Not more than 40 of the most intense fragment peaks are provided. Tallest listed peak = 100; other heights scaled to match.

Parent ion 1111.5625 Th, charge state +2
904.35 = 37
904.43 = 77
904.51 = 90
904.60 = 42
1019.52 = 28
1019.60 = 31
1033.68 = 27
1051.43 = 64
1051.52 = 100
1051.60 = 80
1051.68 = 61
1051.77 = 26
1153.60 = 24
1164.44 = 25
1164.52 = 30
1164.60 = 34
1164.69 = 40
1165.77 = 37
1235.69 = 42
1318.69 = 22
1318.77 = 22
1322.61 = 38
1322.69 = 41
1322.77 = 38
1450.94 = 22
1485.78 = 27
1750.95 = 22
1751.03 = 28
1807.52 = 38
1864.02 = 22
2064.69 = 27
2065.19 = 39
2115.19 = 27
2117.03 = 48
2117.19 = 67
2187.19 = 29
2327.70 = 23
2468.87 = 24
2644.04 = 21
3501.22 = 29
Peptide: IASSIGDQQSALFGQLC[Carbamidomethyl]LE[Carbamidomethyl]K 35%
Assigned peaks:
904.51 y7
1019.60 y18++
1033.68 y8-H2O
1051.52 y8
1153.60 b12-H2O
1164.69 y9
1165.77 y9 iso1
1235.69 y10
1318.77 b13
1322.69 y11
1450.94 y12
1485.78 b15-H2O
1751.03 y15
1864.02 y16

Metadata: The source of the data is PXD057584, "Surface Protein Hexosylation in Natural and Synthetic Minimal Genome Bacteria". Species listed for the study: Mycoplasmoides genitalium G37 and Mycoplasma mycoides subsp. capri str. GM12. Cleaved with trypsin. Spectrometer: LTQ Orbitrap Velos Pro. Expect fragment mass errors of up to 0.5 m/z.